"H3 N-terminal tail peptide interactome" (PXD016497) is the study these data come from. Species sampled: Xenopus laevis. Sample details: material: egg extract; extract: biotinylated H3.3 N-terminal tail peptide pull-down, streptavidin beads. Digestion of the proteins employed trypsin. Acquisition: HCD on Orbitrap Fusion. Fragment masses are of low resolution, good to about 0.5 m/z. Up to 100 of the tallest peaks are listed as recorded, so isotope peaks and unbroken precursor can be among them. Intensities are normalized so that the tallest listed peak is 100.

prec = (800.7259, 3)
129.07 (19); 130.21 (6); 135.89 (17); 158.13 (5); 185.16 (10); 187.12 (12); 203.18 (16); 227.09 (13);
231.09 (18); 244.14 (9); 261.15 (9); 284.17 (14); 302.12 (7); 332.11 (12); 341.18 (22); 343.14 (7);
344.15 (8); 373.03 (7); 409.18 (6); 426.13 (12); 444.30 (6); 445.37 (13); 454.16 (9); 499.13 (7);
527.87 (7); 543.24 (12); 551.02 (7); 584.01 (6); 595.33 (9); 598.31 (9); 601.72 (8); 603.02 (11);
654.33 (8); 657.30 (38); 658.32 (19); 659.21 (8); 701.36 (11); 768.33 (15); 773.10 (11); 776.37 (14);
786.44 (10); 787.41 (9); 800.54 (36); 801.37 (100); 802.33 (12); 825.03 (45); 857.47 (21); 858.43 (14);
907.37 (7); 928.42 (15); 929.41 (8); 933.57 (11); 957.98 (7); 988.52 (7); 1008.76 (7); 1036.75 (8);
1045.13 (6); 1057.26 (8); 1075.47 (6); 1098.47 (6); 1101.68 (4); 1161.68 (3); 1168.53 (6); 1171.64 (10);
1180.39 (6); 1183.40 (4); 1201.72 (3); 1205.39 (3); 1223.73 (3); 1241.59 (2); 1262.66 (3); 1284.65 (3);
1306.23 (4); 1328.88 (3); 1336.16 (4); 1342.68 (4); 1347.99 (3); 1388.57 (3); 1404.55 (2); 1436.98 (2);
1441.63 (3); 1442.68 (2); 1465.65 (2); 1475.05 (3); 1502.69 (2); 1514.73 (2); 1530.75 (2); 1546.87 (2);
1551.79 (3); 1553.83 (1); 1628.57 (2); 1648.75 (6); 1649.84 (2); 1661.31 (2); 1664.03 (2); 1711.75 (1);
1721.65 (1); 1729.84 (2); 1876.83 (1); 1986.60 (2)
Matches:
1) MVATEAAVVDELNEAAEPDLAGGK	confident
Error: +1.4 ppm | Explained intensity: 33% | Cleavages seen: 11 of 23 | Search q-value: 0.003 | Protein's organism: Xenopus laevis | Precursor neutral mass: 2399.156 Da | Residues whose order the peaks leave open: M1-V2, T4-E11, N13-E14, P18-D19, G22-K24
Annotation: {"129.07": "y1-H2O", "187.12": "y2-NH3", "203.18": "a2", "231.09": "b2", "244.14": "y3-NH3", "261.15": "y3", "284.17": "b3-H2O", "302.12": "b3", "332.11": "y4", "445.37": "y5", "543.24": "y6-NH3", "657.30": "y7", "658.32": "y7+i", "768.33": "y8-H2O", "786.44": "y8", "857.47": "y9", "858.43": "y9+i", "928.42": "y10", "929.41": "y10+i", "1098.47": "b11-H2O", "1171.64": "y12", "1284.65": "y13"}